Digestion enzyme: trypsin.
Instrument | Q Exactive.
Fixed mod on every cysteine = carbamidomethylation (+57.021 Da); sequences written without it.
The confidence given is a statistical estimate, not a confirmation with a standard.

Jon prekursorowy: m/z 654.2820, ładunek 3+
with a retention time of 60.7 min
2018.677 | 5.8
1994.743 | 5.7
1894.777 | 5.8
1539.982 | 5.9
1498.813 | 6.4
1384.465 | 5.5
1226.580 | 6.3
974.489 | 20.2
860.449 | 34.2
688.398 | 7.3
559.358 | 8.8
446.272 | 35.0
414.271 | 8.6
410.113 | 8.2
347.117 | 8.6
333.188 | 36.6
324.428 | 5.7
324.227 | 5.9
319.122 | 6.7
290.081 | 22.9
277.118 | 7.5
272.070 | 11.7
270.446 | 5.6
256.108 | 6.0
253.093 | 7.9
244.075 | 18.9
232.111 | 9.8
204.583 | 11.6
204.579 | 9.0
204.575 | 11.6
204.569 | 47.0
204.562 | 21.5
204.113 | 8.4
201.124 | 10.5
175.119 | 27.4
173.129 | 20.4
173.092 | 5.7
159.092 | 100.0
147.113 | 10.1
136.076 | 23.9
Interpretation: ECWCVDHNGDEILGTR
Match confidence: very high
Close rivals: n/a
Chemical formula: C80H121N25O29S2 | Theoretical neutral mass: 1959.8203 Da | Precursor error: +1.9 ppm | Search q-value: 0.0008 | Observed mass: 1959.824 Da | Order not shown by the fragments: E1-C2, W3-V5, D6-H7, G9-D10, G14-T15
What each peak is: 175.119 y1 +R, 333.188 y3 +GT, 446.272 y4 +L, 559.358 y5 +I, 688.398 y6 +E, 860.449 y8 +GD, 974.489 y9 +N, 1226.580 y11 +DH, 290.081 b2 +EC, 272.070 b2-H2O, 1384.465 b11-H2O, 253.093 int. DH, 319.122 int. CW-CO, 347.117 int. CW, 159.092 immonium W